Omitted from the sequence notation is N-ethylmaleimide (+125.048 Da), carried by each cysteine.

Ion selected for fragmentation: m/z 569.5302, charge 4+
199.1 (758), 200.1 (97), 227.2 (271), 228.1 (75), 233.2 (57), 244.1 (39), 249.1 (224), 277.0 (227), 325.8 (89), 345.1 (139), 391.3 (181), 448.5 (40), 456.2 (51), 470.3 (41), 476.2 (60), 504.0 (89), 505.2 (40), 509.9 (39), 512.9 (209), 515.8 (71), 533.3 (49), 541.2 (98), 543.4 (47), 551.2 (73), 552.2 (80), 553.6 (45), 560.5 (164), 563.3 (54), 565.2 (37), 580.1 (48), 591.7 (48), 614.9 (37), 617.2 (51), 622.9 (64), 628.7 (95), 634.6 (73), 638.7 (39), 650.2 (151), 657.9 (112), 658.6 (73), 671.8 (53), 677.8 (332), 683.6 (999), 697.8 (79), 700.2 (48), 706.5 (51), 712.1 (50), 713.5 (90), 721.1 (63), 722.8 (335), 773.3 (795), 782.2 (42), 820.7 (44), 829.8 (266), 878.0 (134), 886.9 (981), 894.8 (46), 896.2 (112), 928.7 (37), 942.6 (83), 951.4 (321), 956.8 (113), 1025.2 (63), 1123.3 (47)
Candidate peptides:
1. LIFENLTESYHYDPAHPTK [secure]
Theoretical neutral mass: 2274.0957 Da; Precursor mass error: -1.8 ppm; Explained intensity: 62%; Bonds covered: 11 of 18; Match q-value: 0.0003; Residues whose order the peaks leave open: E8-S9, H11-D13, A15-H16, P17-K19
Ions assigned:
199.1  a(2)
227.2  b(2)
277.0  y(5)++
325.8  y(6)++
345.1  y(3)
533.3  y(9)++
614.9  y(10)++
617.2  b(5)
650.2  y(6)
683.6  y(17)+++
722.8  y(12)++
773.3  y(13)++
829.8  y(14)++
878.0  y(15)-H2O++
886.9  y(15)++
942.6  y(16)-H2O++ or b(8)-H2O
951.4  y(16)++
956.8  b(16)-H2O++
1025.2  y(17)++

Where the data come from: Proteolysis was carried out with trypsin. Fragment spectra were generated by HCD and measured on Orbitrap Fusion Lumos. Fragments were measured at unit resolution, so match them within 0.5 m/z.